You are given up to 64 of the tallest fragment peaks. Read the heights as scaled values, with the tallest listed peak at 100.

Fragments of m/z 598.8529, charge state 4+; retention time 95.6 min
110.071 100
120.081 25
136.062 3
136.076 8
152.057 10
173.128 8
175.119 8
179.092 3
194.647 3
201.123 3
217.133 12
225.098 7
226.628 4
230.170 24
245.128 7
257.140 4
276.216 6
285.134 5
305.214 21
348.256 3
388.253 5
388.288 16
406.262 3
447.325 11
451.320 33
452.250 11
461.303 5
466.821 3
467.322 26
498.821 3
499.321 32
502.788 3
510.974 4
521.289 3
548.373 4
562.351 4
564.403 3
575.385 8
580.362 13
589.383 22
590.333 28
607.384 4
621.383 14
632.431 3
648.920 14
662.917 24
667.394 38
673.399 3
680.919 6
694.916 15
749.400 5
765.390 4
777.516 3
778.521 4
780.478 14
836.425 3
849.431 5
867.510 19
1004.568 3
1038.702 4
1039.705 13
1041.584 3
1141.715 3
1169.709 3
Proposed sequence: [+304.2071]-M[+15.9949]IK[+304.2071]PFFHSLSEK[+304.2071] (0.99)
Mods: a TMTpro tag on the N-terminus, oxidation on M1, a TMTpro tag on K3 and a TMTpro tag on K12 | Chemical formula: C93[13C]21H181N19[15N]6O27S | Mass error: +0.8 ppm | Matched intensity: 55% | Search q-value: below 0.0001 | Protein: Thioredoxin (TXN, P10599) | Position in protein: 37-48 | Measured neutral mass: 2391.382 Da | Order taken from the database: I2-K3, P4-F5
Fragment assignments:
immonium H: 110.071
y3+: 667.394
y1+: 451.320
b3++: 499.321
immonium F: 120.081
whole tag: 305.214
y5+: 867.510
b6++: 694.916
y4+: 780.478
b5++: 621.383
y2+: 580.362
int(PF-CO): 217.133
b1+: 452.250
int(SL-CO): 173.128
int(PF): 245.128
int(HS): 225.098
int(FH): 285.134
int(FH-CO): 257.140
y2-H2O+: 562.351
y6+: 1004.568
y6++: 502.788
int(SL): 201.123

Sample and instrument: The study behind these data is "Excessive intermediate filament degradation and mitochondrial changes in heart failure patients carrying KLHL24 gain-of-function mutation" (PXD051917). The origin of the sample is Homo sapiens. Digestion enzyme: trypsin. Run on Orbitrap Exploris 480, fragmented with HCD.